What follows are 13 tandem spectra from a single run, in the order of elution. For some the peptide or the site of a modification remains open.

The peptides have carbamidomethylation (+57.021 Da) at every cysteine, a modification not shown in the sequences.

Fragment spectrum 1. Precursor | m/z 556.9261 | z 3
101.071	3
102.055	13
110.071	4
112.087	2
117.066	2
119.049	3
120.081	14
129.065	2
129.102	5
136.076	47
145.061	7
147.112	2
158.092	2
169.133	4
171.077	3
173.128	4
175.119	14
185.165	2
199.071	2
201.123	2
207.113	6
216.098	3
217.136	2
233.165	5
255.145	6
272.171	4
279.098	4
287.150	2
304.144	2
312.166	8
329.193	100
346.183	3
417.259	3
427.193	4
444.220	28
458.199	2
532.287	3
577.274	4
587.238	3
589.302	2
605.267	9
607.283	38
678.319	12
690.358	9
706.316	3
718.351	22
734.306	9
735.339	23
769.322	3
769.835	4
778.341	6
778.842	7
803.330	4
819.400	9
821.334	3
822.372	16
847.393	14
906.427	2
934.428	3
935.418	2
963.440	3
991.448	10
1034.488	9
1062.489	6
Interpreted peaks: -
Putative peptide: not identified

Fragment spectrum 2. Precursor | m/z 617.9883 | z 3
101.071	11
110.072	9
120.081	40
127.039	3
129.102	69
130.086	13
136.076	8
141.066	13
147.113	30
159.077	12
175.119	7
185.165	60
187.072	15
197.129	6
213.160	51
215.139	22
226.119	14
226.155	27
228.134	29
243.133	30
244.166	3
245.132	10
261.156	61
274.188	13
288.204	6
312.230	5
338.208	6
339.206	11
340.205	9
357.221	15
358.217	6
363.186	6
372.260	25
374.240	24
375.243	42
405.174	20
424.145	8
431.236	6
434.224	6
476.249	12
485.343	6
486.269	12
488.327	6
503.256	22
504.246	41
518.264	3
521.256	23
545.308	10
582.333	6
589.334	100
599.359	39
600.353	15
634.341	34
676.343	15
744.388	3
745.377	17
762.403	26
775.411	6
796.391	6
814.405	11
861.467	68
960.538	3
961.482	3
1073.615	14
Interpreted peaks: imm Q = 101.071, imm F = 120.081, y1-H2O = 129.102, y1-NH3 = 130.086, y1 = 147.113, a2 = 159.077, b2 = 187.072, y3 = 372.260, y4 = 485.343, y6-NH3 = 744.388, b8-H2O = 796.391, b8 = 814.405, b9 = 961.482
Putative peptide: ADAVREATFQM(+15.99)ELPKK isolated at M+2 [likely, 80%]

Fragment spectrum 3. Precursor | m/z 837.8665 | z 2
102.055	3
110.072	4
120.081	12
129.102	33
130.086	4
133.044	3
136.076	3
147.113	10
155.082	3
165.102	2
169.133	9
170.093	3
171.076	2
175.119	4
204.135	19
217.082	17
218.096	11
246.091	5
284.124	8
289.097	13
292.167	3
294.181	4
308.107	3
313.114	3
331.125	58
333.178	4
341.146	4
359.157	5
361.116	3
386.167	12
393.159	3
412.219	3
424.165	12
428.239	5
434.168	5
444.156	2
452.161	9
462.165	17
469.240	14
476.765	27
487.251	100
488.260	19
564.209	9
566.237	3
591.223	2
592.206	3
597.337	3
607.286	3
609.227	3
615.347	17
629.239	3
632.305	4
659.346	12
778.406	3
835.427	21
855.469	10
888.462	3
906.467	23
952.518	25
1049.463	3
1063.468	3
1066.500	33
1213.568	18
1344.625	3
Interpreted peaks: imm E = 102.055, imm F = 120.081, y1-H2O = 129.102, y1-NH3 = 130.086, imm C(cam) = 133.044, imm Y = 136.076, y1 = 147.113, int PG = 155.082, y2 = 204.135, b2 = 217.082, int NM-CO = 218.096, int NM = 246.091, int PGE = 284.124, int CAG = 289.097, int YK = 292.167, int FC = 308.107, b3-H2O = 313.114, b3 = 331.125, y3 = 333.178, int PGEG = 341.146, int DNM = 361.116, int NMF = 393.159, int KPGE = 412.219, a4 = 434.168, b4-H2O = 444.156, int CAGY = 452.161, b4 = 462.165, y5-H2O = 469.240, y5 = 487.251, b5-H2O = 591.223, b5-NH3 = 592.206, y6-H2O = 597.337, y11²⁺ = 607.286, y6 = 615.347, y7 = 778.406, y8 = 835.427, y9-H2O = 888.462, y9 = 906.467, y10-NH3 = 1049.463, y10 = 1066.500, y11 = 1213.568
Putative peptide: TDNMFCAGYKPGEGK [confident, 99%]
Elemental formula: C71H107N19O24S2
Mass error: +0.4 ppm
Bonds covered: 12 of 14
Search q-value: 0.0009
Protein: Prothrombin (F2, P00735)

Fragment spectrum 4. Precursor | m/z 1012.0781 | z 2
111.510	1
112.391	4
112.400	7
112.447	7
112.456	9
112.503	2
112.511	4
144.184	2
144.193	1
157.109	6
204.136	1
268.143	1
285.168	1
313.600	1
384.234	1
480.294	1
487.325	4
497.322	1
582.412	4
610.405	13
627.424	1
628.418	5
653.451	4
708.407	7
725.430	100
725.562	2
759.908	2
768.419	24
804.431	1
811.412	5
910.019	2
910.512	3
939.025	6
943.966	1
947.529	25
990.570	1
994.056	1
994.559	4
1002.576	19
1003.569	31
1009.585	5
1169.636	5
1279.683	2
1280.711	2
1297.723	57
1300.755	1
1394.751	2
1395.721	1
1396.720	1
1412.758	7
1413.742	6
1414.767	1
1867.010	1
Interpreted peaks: y2 = 204.136, b2-NH3 = 268.143, b2 = 285.168, b3 = 384.234, b4-NH3 = 480.294, y5 = 487.325, b4 = 497.322, a5 = 582.412, b5 = 610.405, b6-NH3 = 708.407, b6 = 725.430, b14-NH3²⁺ = 759.908, b14²⁺ = 768.419, b17²⁺ = 910.019, precursor-H2O²⁺ = 1002.576, b9 = 1009.585, y13-NH3 = 1280.711, y13 = 1297.723, y14-H2O = 1394.751, y14-NH3 = 1395.721, y14-NH3+i = 1396.720, y14 = 1412.758
Putative peptide: RQVLLN(+0.98)GVQPSRADALVGK isolated at M+1 [likely, 75%]

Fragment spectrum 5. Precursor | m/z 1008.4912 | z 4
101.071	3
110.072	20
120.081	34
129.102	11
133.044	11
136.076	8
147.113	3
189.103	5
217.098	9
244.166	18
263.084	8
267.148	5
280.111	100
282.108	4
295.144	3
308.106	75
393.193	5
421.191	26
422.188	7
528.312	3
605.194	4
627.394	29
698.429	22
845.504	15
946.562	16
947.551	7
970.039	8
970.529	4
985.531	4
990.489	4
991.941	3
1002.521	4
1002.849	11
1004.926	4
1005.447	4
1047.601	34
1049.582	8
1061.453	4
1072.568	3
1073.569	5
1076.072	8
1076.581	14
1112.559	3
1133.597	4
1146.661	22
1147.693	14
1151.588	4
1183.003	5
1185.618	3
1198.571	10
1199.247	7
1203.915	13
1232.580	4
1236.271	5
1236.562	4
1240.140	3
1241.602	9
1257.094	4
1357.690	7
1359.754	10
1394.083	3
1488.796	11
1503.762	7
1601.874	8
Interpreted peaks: imm Q = 101.071, imm H = 110.072, imm F = 120.081, y1-H2O = 129.102, a1 = 133.044, imm Y = 136.076, y1 = 147.113, a2 = 280.111, b2 = 308.106, a3 = 393.193, b3 = 421.191, y5 = 627.394, y6 = 698.429, y7 = 845.504, y8 = 946.562, y17²⁺ = 970.039, y26³⁺ = 1002.849, y9 = 1047.601, y19²⁺ = 1076.072, y19²⁺+i = 1076.581, y20²⁺ = 1133.597, y10 = 1146.661, y12 = 1359.754, y13 = 1488.796, y26²⁺ = 1503.762, y14 = 1601.874
Putative peptide: CFICNSQDPYHETLN(+0.98)PDSHLIENVVTTFAPNRLK [possible, 50%]; else CFICNSQDPYHETLNPDSHLIENVVTTFAPNRLK isolated at M+1 [unlikely, 35%]
Either deamidation, or the instrument picked a heavier isotope.
Protein: Laminin subunit beta-1 (LAMB1, P07942)

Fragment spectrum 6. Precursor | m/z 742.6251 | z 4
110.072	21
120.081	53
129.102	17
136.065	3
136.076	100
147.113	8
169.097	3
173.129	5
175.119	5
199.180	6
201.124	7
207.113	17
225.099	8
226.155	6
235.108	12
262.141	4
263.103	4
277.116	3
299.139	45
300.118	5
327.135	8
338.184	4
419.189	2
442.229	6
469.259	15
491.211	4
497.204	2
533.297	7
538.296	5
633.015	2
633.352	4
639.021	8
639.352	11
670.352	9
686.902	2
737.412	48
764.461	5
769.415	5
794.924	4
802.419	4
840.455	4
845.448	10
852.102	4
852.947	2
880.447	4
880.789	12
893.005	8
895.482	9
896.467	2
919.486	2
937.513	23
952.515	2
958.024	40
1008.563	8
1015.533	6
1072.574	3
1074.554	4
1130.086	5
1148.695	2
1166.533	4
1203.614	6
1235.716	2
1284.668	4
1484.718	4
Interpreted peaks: imm F = 120.081, imm Y = 136.076, y1 = 175.119, int SF-CO = 207.113, int PK = 226.155, int SF = 235.108, int FD = 263.103, a2 = 299.139, b2 = 327.135, int DPKT = 442.229, int FDLD = 491.211, int SFFD = 497.204, y16³⁺ = 639.021, y10²⁺ = 639.352, y12²⁺ = 737.412, y13²⁺ = 794.924, y20³⁺ = 802.419, y14²⁺ = 845.448, y22³⁺ = 880.447, y22³⁺+i = 880.789, y16²⁺ = 958.024, y17²⁺ = 1015.533
Putative peptide: YYSFFDLDPKTDPVRLTQLYEQAR isolated at M+2 [probable, 90%]
Elemental formula: C137H201N33O41
Bonds covered: 9 of 23
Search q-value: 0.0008

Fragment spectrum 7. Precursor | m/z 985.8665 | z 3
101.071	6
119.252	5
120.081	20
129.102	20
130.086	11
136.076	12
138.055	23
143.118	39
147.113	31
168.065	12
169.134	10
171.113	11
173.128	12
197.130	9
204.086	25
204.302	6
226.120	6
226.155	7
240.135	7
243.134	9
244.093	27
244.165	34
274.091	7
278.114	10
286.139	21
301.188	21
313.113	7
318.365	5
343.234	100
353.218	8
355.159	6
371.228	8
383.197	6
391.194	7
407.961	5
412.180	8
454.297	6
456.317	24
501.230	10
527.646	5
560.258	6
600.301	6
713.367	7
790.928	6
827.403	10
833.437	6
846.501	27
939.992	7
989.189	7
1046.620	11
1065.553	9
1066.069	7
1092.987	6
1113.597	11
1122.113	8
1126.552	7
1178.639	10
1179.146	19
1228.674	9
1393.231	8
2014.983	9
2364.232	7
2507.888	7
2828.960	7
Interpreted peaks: imm Q = 101.071, y1-H2O = 129.102, y1-NH3 = 130.086, imm Y = 136.076, a2 = 143.118, y1 = 147.113, int PV-CO = 169.134, b2 = 171.113, int PV = 197.130, int EL = 243.134, int DQ = 244.093, int YN = 278.114, b3 = 286.139, y3 = 343.234, int YNL = 391.194, y4 = 456.317, b5 = 501.230, b6 = 600.301, y7 = 846.501, y9 = 1046.620, y19²⁺ = 1065.553, b10 = 1113.597, y20²⁺ = 1122.113, y21²⁺ = 1178.639, y21²⁺+i = 1179.146, y25²⁺ = 1393.231
Putative peptide: AVDQSVLLMRPEAELS(+27.99)AATVYNLLPVK [unlikely, 35%]

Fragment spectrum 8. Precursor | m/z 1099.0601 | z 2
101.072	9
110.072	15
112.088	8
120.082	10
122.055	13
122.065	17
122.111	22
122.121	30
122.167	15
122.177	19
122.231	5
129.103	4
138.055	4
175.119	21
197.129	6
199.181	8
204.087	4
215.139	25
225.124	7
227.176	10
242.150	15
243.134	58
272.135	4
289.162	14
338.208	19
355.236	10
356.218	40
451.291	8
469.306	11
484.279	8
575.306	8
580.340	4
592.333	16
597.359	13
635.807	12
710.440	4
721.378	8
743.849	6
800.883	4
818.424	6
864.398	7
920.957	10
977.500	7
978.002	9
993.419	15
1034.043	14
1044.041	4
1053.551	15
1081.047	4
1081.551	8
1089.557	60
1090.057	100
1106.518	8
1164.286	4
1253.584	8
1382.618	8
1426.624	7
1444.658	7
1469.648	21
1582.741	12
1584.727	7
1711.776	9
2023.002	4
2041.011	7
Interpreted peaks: imm Q = 101.072, imm R-NH3 = 112.088, imm F = 120.082, y1 = 175.119, int LL-CO = 199.181, a2 = 215.139, b2-H2O = 225.124, int LL = 227.176, int LQ = 242.150, b2 = 243.134, y2-NH3 = 272.135, y2 = 289.162, b3-H2O = 338.208, int LLQ = 355.236, b3 = 356.218, b4-H2O = 451.291, b4 = 469.306, y4-NH3 = 575.306, b5-NH3 = 580.340, y4 = 592.333, b5 = 597.359, y9²⁺ = 635.807, b6 = 710.440, y5 = 721.378, y11²⁺ = 743.849, y13²⁺ = 864.398, y14²⁺ = 920.957, y15²⁺ = 977.500, y15²⁺+i = 978.002, y7-NH3 = 993.419, y16²⁺ = 1034.043, precursor-H2O²⁺ = 1089.557, precursor-NH3²⁺ = 1090.057, y8-NH3 = 1106.518, y9-NH3 = 1253.584, y10-NH3 = 1382.618, y11-NH3 = 1469.648, y12-NH3 = 1582.741
Putative peptide: ELLLQLSEFLCEEFRNR isolated at M+1 [confident, 99%]
Elemental formula: C97H154N26O30S
Bonds covered: 11 of 16
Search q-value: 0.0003
Protein: Carboxypeptidase N catalytic chain (Cpn1, Q9JJN5)

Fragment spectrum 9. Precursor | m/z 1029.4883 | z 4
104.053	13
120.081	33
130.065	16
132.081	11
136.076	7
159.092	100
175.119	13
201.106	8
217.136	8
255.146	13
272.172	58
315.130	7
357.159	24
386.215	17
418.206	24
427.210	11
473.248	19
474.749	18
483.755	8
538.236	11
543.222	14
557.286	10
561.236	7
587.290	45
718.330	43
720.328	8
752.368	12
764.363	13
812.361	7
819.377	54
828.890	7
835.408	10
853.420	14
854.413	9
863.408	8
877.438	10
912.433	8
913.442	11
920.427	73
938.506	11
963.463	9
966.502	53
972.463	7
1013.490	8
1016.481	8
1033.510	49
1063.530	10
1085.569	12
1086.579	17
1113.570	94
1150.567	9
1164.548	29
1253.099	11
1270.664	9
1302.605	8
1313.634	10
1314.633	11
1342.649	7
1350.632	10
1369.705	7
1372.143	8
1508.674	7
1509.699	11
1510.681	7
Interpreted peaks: imm M = 104.053, imm F = 120.081, imm W = 159.092, y1 = 175.119, y2-NH3 = 255.146, y2 = 272.172, b7-H2O²⁺ = 418.206, b7²⁺ = 427.210, b8-H2O²⁺ = 474.749, b8²⁺ = 483.755, b4 = 538.236, b9²⁺ = 557.286, b6 = 752.368, b7-H2O = 835.408, b7 = 853.420, b23³⁺ = 877.438, a8 = 938.506, b8 = 966.502, a9 = 1085.569, a9+i = 1086.579, b9 = 1113.570, b35³⁺ = 1313.634
Putative peptide: RHEDTLTLFPMRGESVTVTMDNVGTWM(+15.99)LTSMNSSPR isolated at M+2 [unlikely, 25%]; else RHEDTLTLFPMRGESVTVTMDNVGTWMLTSM(+15.99)NSSPR isolated at M+2 [unlikely, 15%]; else RHEDTLTLFPMRGESVTVTM(+15.99)DNVGTWMLTSMNSSPR isolated at M+2 [unlikely, 5%]; else RHEDTLTLFPM(+15.99)RGESVTVTMDNVGTWMLTSMNSSPR isolated at M+2 [unlikely, 5%]
The peaks do not settle the modification site.

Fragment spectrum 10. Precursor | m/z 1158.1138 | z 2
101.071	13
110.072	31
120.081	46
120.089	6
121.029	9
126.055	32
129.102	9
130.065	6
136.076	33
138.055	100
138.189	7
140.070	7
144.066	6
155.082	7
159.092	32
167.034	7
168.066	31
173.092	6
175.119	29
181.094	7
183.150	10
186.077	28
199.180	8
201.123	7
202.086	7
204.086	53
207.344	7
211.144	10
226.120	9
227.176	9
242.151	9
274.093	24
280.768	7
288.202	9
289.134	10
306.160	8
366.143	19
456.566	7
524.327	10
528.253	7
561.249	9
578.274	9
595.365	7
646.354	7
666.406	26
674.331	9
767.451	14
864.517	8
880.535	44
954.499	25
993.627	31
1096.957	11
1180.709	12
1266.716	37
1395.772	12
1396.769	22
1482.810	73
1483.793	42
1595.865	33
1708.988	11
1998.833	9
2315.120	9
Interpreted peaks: imm H = 110.072, imm F = 120.081, imm W = 159.092, y1 = 175.119, int GAL = 242.151, y2 = 288.202, a2 = 306.160, y4 = 524.327, y5 = 595.365, y6 = 666.406, y7 = 767.451, y8 = 880.535, y9 = 993.627, y11 = 1266.716, y12 = 1395.772, y12+i = 1396.769, y13 = 1482.810, y14 = 1595.865, y15 = 1708.988
Putative peptide: WFGSGALLSESWILTAAHVLR isolated at M+1 [probable, 90%]
Elemental formula: C109H164N28O28
Bonds covered: 13 of 20
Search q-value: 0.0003

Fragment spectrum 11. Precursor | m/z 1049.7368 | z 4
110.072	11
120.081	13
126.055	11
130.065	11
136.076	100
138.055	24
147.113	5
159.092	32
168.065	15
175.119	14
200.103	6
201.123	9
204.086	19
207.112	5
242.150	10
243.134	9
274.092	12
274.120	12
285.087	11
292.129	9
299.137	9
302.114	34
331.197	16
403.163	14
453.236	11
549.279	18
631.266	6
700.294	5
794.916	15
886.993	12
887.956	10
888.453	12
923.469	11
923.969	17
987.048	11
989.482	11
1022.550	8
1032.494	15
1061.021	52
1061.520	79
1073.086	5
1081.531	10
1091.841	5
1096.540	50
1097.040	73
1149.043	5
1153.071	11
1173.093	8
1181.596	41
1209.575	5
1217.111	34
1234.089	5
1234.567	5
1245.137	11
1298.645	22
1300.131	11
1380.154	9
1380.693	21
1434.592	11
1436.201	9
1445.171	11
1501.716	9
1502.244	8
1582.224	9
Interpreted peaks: imm H = 110.072, imm F = 120.081, imm Y = 136.076, imm W = 159.092, y1 = 175.119, a2 = 201.123, int AGL = 242.150, int YAG = 292.129, int CLE = 403.163, y10²⁺ = 549.279, y14²⁺ = 794.916, y16²⁺ = 887.956, y16²⁺+i = 888.453, y17²⁺ = 923.469, y17²⁺+i = 923.969, y19²⁺ = 1032.494
Putative peptide: LDVDTCWQCLEYYAGLAASMAGEHIQLPGGSFGYTRR isolated at M+3 [possible, 40%]; else LDVDTCWQ(+0.98)CLEYYAGLAASMAGEHIQLPGGSFGYTRR isolated at M+2 [unlikely, 15%]
Either deamidation, or the instrument picked a heavier isotope.

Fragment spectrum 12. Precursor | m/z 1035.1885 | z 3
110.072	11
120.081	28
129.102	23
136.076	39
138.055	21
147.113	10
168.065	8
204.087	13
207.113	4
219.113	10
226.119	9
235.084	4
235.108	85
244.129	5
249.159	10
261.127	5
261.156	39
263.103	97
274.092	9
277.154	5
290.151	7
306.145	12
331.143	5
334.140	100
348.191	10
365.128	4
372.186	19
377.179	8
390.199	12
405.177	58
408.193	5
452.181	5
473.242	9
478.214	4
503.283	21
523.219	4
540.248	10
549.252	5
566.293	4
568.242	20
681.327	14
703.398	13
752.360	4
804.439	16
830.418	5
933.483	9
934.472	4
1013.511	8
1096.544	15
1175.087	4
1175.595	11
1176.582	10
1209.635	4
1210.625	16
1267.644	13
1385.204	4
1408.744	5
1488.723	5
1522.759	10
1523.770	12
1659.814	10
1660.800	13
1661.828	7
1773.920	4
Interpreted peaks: imm H = 110.072, imm F = 120.081, y1-H2O = 129.102, imm Y = 136.076, y1 = 147.113, int FA = 219.113, a2 = 235.108, y2-NH3 = 244.129, int YL-CO = 249.159, y2 = 261.156, b2 = 263.103, int YL = 277.154, int FAA = 290.151, a3 = 306.145, int CGI = 331.143, b3 = 334.140, int AYL = 348.191, int FCG = 365.128, y3-H2O = 372.186, a4 = 377.179, y3 = 390.199, b4 = 405.177, int FCGI = 478.214, y4 = 503.283, a5 = 540.248, b5 = 568.242, b6 = 681.327, y6 = 703.398, b7 = 752.360, y7 = 804.439, y14²⁺ = 830.418, y8 = 933.483, y9 = 1096.544, y20²⁺ = 1175.087, y20²⁺+i = 1175.595, y10 = 1209.635, y21²⁺ = 1210.625, y12 = 1408.744, y13 = 1522.759, y13+i = 1523.770, y14 = 1659.814
Putative peptide: DFAAYLAFCGIVLHNAQLYETSLLENK isolated at M+3 [probable, 95%]
Elemental formula: C142H214N34O42S
Bonds covered: 18 of 26
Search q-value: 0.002

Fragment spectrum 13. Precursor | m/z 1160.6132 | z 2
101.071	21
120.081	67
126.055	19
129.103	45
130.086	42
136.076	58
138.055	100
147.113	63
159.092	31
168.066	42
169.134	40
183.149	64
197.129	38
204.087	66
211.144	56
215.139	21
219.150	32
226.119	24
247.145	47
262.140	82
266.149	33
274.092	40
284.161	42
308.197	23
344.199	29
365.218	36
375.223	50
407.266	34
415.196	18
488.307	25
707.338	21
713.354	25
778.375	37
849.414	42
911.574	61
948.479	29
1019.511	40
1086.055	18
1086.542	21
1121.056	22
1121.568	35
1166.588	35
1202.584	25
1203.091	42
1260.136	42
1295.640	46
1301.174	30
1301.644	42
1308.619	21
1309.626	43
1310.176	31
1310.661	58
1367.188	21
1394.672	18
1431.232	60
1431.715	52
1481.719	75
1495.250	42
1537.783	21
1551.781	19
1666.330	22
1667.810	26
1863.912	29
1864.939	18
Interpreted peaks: imm F = 120.081, y1-H2O = 129.103, y1-NH3 = 130.086, y1 = 147.113, a2 = 219.150, b2 = 247.145, int PVS-H2O = 266.149, int PVS = 284.161, int PLP = 308.197, b3 = 344.199, int VPLP = 407.266, y6 = 707.338, y7 = 778.375, y8 = 849.414, y9 = 948.479, y10 = 1019.511, y11 = 1166.588, y12 = 1295.640, y13 = 1394.672, y14 = 1481.719, y16 = 1667.810
Putative peptide: FVPLPVSVSVEFAVAATDCIAK [confident, 99%]
Elemental formula: C107H170N24O31S
Mass error: -2.8 ppm
Bonds covered: 13 of 21
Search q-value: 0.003
Protein: Alpha-2-HS-glycoprotein (AHSG, P12763)

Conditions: Organisms in this study: Homo sapiens and Mus musculus. Conditions of this sample: material: exosomes from cell culture supernatant; extract: sequential ultracentrifugation, tryptic digest. Digestion was done with trypsin. Method used for fragmentation: HCD.